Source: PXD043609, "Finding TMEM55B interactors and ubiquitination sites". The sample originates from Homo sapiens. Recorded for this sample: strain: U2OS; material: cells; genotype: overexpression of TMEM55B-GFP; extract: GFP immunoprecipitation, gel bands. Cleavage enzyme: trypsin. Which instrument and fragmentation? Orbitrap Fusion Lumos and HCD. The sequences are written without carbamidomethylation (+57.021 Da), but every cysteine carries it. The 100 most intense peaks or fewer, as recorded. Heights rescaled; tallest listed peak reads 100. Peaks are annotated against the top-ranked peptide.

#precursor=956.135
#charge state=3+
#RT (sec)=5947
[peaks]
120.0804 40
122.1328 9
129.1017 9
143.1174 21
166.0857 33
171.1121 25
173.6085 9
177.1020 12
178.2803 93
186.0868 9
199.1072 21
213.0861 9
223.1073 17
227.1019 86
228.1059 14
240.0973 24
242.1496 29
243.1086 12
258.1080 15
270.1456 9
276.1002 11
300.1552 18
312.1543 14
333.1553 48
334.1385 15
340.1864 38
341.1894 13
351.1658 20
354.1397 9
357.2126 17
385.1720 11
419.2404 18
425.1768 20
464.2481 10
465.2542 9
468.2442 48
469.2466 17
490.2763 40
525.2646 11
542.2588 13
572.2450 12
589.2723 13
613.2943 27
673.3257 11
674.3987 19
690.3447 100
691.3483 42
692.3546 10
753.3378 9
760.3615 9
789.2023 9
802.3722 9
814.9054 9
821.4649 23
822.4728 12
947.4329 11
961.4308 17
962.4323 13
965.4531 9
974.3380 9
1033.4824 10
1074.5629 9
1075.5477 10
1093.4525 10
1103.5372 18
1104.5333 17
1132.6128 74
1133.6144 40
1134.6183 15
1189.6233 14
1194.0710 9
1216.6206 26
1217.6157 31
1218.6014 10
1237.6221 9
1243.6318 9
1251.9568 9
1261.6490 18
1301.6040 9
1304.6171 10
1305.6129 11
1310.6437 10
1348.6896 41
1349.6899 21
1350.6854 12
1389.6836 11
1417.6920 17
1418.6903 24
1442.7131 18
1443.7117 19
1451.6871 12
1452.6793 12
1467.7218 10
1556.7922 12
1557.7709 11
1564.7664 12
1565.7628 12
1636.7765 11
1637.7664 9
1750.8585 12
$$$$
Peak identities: 690.3447 is y6+; 468.2442 is internal-PELQ; 333.1553 is y3-H2O+; 691.3483 is y6+ 13C; 120.0804 is immonium F; 340.1864 is internal-IPE; 166.0857 is y1+; 613.2943 is b7+; 171.1121 is b2+; 143.1174 is a2+; 351.1658 is y3+; 300.1552 is b3+; 223.1073 is y2+; 469.2466 is internal-PELQ 13C; 961.4308 is b10+; 334.1385 is y3-NH3+; 341.1894 is internal-IPE 13C; 962.4323 is b10+ 13C; 542.2588 is b6+; 243.1086 is internal-QGG; 673.3257 is y6-NH3+; 525.2646 is internal-PELQG; 464.2481 is y4+; 692.3546 is y6+ 13C2; 760.3615 is b8+; 1074.5629 is y9+; 1237.6221 is y10+; 186.0868 is internal-GGA
Likeliest peptide: AVEQGGAFSNPETLDLYRDIPELQGF
Posterior probability: 0.99
Modifications: none | Backbone bonds with an ion: 13 of 25 | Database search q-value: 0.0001 | Organism: Homo sapiens | Precursor neutral mass: 2865.383 Da | Order not shown by the fragments: A1-V2, Q4-G6, S9-N10, P11-L16, R18-I20, P21-E22